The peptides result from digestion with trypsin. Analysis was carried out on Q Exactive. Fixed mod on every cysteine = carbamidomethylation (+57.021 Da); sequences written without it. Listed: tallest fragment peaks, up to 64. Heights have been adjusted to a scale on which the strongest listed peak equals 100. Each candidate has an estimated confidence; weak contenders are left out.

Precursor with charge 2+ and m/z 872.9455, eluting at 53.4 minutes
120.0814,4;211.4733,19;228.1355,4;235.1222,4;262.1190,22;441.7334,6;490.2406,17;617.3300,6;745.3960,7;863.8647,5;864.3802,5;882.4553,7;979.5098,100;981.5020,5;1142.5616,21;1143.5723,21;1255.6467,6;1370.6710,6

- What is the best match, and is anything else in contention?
  1) FNLDLYPHQLSGGQR	99%

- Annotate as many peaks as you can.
  617.3300 y6, 745.3960 y7, 882.4553 y8, 441.7334 y8++, 979.5098 y9, 1142.5616 y10, 1255.6467 y11, 1370.6710 y12, 262.1190 b2, 228.1355 int NL, 120.0814 imm F, 1143.5723 y10 isotope

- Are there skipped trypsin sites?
  There are none.